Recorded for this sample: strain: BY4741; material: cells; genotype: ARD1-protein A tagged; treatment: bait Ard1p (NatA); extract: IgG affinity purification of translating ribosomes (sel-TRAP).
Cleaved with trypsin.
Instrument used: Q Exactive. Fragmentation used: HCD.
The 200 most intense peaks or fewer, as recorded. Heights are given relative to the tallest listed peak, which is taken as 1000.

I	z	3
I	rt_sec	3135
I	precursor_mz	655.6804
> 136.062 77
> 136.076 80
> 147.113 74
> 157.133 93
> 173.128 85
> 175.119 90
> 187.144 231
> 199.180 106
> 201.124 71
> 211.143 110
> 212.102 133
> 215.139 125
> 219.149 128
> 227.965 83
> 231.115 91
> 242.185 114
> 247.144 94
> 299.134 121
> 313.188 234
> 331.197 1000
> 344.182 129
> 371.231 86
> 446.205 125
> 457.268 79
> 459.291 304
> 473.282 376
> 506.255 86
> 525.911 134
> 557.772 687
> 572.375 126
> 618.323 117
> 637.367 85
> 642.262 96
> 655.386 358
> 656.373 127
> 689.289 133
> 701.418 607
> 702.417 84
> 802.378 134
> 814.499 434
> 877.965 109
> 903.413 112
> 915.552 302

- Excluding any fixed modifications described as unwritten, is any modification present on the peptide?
  No modification to report.

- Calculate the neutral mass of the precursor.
  Applying (m/z − 1.00728) × 3 yields 1964.019 Da.

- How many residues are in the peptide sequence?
  The peptide has 17 residues.

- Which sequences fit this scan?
  LPNSFQDTFTLELKPSK
Match confidence: 99%

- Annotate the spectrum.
  * 147.113 = y1
* 187.144 = internal TL-CO
* 211.143 = b2
* 212.102 = internal PN
* 215.139 = internal TL
* 242.185 = internal LK
* 299.134 = internal PNS
* 313.188 = y3-H2O
* 331.197 = y3
* 344.182 = internal TLE
* 371.231 = internal ELK
* 446.205 = internal PNSF
* 457.268 = internal TLEL
* 459.291 = y4
* 572.375 = y5
* 689.289 = internal PNSFQD
* 701.418 = y6
* 702.417 = y6 iso1
* 802.378 = b7
* 814.499 = y7
* 903.413 = b8
* 915.552 = y8

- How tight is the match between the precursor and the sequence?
  The m/z calculates to 655.6824, so the error is -3.1 ppm.